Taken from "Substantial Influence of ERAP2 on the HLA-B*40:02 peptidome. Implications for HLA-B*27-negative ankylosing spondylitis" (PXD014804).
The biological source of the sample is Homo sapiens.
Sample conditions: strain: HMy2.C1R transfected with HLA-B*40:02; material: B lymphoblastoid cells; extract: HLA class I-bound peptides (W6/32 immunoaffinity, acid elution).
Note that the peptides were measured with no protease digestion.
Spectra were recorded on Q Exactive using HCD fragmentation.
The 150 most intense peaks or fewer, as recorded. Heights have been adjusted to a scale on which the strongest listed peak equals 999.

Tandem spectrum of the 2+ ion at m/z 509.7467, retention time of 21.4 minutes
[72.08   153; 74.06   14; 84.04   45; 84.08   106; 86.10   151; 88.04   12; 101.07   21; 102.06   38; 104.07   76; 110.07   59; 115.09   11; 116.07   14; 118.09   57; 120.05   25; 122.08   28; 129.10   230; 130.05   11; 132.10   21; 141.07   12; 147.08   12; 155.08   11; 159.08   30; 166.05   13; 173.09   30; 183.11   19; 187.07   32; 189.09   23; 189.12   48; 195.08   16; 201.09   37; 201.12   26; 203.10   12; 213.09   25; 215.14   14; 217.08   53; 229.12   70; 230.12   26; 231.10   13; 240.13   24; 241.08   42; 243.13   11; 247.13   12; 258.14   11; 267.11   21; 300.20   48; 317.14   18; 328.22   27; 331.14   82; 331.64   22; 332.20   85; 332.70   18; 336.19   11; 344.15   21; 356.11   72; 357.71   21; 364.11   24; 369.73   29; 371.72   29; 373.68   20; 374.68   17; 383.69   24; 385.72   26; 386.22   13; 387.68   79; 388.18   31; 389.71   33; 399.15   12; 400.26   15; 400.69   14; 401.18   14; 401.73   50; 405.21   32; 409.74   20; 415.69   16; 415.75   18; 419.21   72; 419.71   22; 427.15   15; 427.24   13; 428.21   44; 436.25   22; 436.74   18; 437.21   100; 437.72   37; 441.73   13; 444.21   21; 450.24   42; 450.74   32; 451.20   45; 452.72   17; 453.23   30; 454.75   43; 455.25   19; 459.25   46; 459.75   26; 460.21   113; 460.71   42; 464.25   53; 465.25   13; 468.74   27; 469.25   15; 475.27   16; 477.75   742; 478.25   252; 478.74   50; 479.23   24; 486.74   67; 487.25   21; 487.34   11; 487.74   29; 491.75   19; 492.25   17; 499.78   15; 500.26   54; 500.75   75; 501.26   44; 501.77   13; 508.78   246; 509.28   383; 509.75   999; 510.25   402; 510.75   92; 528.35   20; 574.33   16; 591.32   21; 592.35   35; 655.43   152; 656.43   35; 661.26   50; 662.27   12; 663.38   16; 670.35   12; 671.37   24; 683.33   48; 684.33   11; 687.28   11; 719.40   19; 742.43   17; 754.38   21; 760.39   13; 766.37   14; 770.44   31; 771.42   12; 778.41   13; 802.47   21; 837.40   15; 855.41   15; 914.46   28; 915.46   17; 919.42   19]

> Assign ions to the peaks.
ion	m/z
Imm-V	72.08
a1	84.04
Imm-K-NH3	84.08
Imm-D	88.04
Imm-Q	101.07
Imm-E	102.06
y1	118.09
y2	189.12
a2	213.09
b2	241.08
y6-CH4SO^2	300.20
y6^2	332.20
y6^2 M+1	332.70
b3	356.11
y7-CH4SO^2	357.71
y7^2	389.71
a4	399.15
y4-CH4SO	400.26
b7^2	415.69
b4	427.15
b8^2	451.20
y4	464.25
y4 M+1	465.25
precursor-CH4SO^2	477.75
precursor-CH4SO^2 M+1	478.25
precursor^2	509.75
precursor^2 M+1	510.25
precursor^2 M+2	510.75
y5-CH4SO	528.35
y5	592.35
y6	663.38
b6	683.33
b6 M+1	684.33
b7-CH4SO	766.37
y7	778.41

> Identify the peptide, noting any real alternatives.
[-17.0265]-QEDAKKM[+15.9949]AV
Match confidence: confident

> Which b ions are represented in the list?
b2, b3, b4, b6, b7 and b8.

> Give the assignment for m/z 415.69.
That peak, m/z 415.69, is b7^2: the first 7 residues (QEDAKKM), charge 2+.

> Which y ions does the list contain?
y1, y2, y4, y5, y6 and y7.